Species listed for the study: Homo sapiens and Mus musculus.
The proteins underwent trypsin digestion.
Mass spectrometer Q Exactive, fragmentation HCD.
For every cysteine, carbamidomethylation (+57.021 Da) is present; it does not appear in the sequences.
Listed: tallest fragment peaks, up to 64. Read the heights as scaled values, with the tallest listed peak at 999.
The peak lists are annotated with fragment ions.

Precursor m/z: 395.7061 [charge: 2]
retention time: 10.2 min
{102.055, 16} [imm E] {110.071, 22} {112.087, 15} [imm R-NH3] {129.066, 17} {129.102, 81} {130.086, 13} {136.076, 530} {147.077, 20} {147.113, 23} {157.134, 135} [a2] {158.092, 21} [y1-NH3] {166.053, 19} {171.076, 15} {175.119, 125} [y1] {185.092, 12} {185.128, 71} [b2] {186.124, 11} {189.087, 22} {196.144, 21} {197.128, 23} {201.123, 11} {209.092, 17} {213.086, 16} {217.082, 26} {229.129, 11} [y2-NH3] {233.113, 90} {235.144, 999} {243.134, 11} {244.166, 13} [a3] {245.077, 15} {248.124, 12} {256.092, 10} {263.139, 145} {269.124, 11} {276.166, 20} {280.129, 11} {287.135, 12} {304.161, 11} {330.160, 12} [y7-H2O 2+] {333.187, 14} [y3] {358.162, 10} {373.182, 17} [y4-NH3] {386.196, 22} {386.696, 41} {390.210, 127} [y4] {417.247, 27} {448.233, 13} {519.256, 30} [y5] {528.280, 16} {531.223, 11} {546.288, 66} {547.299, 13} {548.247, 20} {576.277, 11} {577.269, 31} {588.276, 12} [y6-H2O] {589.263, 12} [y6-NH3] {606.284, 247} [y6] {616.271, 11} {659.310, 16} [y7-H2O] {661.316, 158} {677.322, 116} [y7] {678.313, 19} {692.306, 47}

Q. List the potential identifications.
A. LASEGSAR - 0.99

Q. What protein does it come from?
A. Cytochrome P450 4F3 (CYP4F3, Q08477, Homo sapiens), residues 181 to 188 (shared; other genes: 1).

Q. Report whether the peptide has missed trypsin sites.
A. No missed sites.

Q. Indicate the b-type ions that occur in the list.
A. b2.

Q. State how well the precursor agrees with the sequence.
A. That is an error of -0.5 ppm, since the calculated m/z is 395.7063.